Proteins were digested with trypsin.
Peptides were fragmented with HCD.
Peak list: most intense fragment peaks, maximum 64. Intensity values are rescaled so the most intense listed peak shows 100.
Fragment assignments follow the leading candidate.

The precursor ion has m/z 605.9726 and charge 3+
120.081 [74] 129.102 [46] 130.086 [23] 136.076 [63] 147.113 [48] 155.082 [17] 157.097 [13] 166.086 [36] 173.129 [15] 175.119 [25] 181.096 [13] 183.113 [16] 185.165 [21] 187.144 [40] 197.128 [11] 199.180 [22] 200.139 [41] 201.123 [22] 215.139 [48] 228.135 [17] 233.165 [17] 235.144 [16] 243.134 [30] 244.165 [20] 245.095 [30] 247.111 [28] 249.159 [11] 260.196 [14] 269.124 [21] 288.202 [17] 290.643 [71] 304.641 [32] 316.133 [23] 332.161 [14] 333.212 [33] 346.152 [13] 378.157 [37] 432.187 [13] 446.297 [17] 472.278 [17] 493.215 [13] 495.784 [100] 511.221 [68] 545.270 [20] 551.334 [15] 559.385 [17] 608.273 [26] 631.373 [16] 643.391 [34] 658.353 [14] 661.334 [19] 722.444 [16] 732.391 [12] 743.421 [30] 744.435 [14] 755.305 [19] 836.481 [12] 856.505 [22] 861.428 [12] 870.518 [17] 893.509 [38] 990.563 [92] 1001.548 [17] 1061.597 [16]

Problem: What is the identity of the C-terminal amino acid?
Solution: K, lysine.

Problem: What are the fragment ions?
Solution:
147.113 → y1 +K
333.212 → y3 +SV
446.297 → y4 +I
559.385 → y5 +L
722.444 → y6 +Y
836.481 → y7 +N
893.509 → y8 +G
990.563 → y9 +P
495.784 → y9^2+
1061.597 → y10 +A
247.111 → b2 +VM(ox)
511.221 → b4 +YT
608.273 → b5 +P
755.305 → b6 +M(ox)
129.102 → y1-18
130.086 → y1-17
215.139 → y4-17^2+
183.113 → b2-64
493.215 → b4-18
269.124 → int. PGN
316.133 → int. PM(ox)A
432.187 → int. PGNY
545.270 → int. PGNYL
658.353 → int. PGNYLI
136.076 → imm Y

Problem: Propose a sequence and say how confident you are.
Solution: VM(ox)YTPM(ox)APGNYLISVK
Probability correct: 99%